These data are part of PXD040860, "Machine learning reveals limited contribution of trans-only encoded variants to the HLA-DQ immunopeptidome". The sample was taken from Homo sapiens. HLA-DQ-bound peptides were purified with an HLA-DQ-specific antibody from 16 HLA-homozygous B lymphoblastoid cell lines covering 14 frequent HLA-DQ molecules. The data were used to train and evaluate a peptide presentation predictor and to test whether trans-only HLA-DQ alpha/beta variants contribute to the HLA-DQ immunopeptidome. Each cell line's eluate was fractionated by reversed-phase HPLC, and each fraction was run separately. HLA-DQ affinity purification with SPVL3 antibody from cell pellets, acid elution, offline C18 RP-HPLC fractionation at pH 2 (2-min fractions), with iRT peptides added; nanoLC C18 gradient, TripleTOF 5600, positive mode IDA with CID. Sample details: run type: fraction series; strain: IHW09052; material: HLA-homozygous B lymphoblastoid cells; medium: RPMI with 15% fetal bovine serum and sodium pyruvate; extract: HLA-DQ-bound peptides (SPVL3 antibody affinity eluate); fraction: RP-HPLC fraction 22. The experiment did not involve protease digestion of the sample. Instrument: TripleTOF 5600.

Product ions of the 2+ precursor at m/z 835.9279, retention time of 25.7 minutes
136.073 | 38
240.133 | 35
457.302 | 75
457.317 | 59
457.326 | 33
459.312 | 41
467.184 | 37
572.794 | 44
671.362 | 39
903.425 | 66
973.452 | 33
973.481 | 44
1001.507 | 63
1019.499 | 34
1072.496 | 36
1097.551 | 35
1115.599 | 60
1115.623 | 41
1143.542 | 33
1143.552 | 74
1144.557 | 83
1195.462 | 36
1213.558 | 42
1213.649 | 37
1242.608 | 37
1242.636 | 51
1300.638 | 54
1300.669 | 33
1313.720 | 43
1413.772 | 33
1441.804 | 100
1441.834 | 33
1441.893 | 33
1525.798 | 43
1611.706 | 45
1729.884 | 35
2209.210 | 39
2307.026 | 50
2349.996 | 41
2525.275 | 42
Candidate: GTVLSSSGTRFAVNFQ
How sure: 60%
Neutral mass: 1669.841 Da
Peak assignments: b3-H2O+ (240.133), y12+ (1300.638)